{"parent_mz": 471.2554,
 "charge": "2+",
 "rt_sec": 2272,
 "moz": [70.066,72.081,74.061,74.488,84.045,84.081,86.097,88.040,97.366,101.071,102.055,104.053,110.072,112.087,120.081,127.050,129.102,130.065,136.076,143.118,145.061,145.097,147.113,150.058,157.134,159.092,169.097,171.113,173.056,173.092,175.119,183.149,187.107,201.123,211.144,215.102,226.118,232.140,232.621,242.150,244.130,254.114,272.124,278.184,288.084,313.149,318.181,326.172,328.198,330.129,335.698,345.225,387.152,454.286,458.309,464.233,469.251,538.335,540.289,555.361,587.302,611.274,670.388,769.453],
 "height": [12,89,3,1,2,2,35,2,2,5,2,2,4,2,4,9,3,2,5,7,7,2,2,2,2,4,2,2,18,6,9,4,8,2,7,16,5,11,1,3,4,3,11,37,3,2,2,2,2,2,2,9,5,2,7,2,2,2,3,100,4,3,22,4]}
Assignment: GDVDPLIGR
How sure: confident
Lower-ranked matches: none
Mods: none | Chemical formula: C40H68N12O14 | Mass error: -1.6 ppm | Share of listed intensity explained: 81% | Backbone bonds with an ion: 7 of 8 | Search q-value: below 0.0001 | Taxon: Paracoccus denitrificans | Observed mass: 940.496 Da | Order not shown by the fragments: G1-D2
Ions assigned:
* 70.066 = P immonium
* 72.081 = V immonium
* 86.097 = L/I immonium
* 88.040 = D immonium
* 112.087 = R-NH3 immonium
* 143.118 = internal IG-CO
* 145.061 = a(2)+
* 171.113 = internal IG
* 173.056 = b(2)+
* 175.119 = y(1)+
* 183.149 = internal PL-CO
* 187.107 = internal DV-CO
* 211.144 = internal PL
* 215.102 = internal DV
* 232.140 = y(2)+
* 244.130 = a(3)+
* 254.114 = b(3)-H2O+
* 272.124 = b(3)+
* 278.184 = y(5)++
* 326.172 = internal DPL
* 328.198 = y(3)-NH3+
* 330.129 = internal DVD
* 335.698 = y(6)++
* 345.225 = y(3)+
* 387.152 = b(4)+
* 458.309 = y(4)+
* 538.335 = y(5)-NH3+
* 555.361 = y(5)+
* 670.388 = y(6)+
* 769.453 = y(7)+

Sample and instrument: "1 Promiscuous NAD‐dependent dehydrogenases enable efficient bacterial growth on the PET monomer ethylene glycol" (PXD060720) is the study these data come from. Source organism: Paracoccus denitrificans SD1. Experimental condition: material: cells. Digestion: trypsin. The measurements used Orbitrap Exploris 480 as the mass spectrometer and HCD for fragmentation.